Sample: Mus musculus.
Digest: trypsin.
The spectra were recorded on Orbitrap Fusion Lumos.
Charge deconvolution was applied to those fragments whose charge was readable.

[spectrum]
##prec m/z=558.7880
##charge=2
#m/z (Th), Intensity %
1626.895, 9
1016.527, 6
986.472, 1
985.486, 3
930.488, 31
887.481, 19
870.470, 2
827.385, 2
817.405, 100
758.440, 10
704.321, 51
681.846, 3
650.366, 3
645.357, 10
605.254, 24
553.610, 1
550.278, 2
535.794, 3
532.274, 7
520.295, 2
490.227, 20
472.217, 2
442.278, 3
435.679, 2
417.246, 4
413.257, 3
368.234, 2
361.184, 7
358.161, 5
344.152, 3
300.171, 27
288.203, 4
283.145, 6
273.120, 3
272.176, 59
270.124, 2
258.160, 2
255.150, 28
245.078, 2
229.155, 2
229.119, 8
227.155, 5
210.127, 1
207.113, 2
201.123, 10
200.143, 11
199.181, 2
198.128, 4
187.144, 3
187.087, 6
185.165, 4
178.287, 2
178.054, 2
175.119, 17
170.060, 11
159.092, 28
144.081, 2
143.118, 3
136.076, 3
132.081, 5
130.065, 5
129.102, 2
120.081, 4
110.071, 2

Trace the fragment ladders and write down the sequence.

Neutral mass 1115.561 Da (precursor m/z 558.7880, 2+).

The y series goes from the C-terminus, and its starting value is water plus a proton (19.018):
y1 175.119: +156.101 = R
y? 361.184: +186.065 = a gap that may be W, or A + D, or E + G (this step gives no order)
y? 490.227: +129.043 = E
y? 605.254: +115.027 = D
y? 704.321: +99.067 = V
y? 817.405: +113.084 = L/I
y? 930.488: +113.083 = L/I
Intact peptide (MH+) less the final y ion: 186.08 = W

b series, read from the N-terminus, starting from a proton (1.007):
b2 300.171: +299.164 = a gap that may be L/I + W (this step gives no order)
b3 413.257: +113.086 = L/I

Result: WLLVDE[gap 186.065]R, incomplete where a mass is shown. Each L may be isoleucine.

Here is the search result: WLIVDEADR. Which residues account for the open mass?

186.065: AD, 186.064 by calculation
The whole peptide comes to 1115.561 Da, against 1115.561 measured.

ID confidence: 99%
Fragment annotation: [(817.405, "y7"), (272.176, "a2"), (704.321, "y6"), (930.488, "y8"), (159.092, "W immonium"), (300.171, "b2"), (605.254, "y5"), (490.227, "y4"), (175.119, "y1"), (361.184, "y3"), (413.257, "b3"), (273.120, "y2-NH3"), (245.078, "internal-DE"), (472.217, "y4-H2O"), (550.278, "precursor-NH3 2+")]